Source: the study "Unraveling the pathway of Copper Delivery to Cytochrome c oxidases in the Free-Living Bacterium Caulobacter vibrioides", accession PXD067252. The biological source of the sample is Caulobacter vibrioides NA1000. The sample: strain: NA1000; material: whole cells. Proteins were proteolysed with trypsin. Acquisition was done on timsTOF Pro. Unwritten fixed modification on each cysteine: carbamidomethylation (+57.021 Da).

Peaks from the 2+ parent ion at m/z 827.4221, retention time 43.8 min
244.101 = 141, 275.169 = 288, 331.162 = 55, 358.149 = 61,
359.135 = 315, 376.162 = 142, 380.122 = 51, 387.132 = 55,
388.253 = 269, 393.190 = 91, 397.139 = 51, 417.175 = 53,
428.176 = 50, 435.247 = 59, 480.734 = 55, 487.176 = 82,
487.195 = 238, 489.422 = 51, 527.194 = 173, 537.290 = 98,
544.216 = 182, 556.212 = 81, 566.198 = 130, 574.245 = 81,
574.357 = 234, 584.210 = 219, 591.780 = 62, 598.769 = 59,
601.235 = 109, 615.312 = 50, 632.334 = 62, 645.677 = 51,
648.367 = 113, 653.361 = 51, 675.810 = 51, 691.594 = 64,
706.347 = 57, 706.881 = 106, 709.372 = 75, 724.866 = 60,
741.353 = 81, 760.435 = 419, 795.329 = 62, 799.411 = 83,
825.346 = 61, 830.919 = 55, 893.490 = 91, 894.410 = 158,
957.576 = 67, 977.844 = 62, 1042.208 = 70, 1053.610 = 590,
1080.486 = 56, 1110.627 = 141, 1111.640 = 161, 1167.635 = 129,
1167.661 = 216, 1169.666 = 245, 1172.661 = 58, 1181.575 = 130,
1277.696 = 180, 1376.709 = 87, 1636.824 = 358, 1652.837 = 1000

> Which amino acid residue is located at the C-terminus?
Lysine, K.

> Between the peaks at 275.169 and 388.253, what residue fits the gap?
Gap of 113.084 observed, consistent with residue mass 113.084 for leucine or isoleucine (L/I).

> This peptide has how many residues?
Its length is 16 residues.

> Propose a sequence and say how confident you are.
GWDQGGPPVWSVLAGK
Confidence in the match: high

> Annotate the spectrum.
* 275.169 = y3
* 359.135 = b3
* 388.253 = y4
* 487.195 = b4
* 527.194 = b5-17
* 544.216 = b5
* 574.357 = y6
* 584.210 = b6-17
* 601.235 = b6
* 648.367 = y13^2
* 760.435 = y7
* 795.329 = b8
* 894.410 = b9
* 1053.610 = y10
* 1080.486 = b10
* 1110.627 = y11
* 1111.640 = y11 iso1
* 1167.661 = y12
* 1277.696 = y13-18

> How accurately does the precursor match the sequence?
Compared with the calculated m/z (827.4228), the error amounts to -0.9 ppm.

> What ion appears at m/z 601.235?
At m/z 601.235 the ion is b6, which denotes the first 6 residues (GWDQGG), charge 1+.